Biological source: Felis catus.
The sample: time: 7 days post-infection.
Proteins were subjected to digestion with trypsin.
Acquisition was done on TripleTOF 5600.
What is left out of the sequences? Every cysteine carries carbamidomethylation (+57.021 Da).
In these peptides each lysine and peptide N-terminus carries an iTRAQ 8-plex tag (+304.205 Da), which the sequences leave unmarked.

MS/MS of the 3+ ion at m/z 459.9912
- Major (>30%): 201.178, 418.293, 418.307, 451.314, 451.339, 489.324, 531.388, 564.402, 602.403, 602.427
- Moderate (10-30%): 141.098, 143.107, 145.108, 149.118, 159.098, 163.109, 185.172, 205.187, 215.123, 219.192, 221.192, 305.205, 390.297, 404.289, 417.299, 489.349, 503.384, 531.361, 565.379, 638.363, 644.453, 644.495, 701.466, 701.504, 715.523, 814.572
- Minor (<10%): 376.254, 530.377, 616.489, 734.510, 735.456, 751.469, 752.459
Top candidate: LLLAVLK
ID confidence: very low, 30%
Other possibilities: ILIAVLK [very low, 30%]; IILAVIK [very low, 30%]
Mass alone cannot separate the I and L versions.
Precursor neutral mass: 1376.952 Da
Explained peaks, taking the likeliest candidate: 390.297: a1, 418.293: b1, 451.314: y1, 503.384: a2, 531.388: b2, 564.402: y2, 644.453: b3, 734.510: y4, 814.572: b5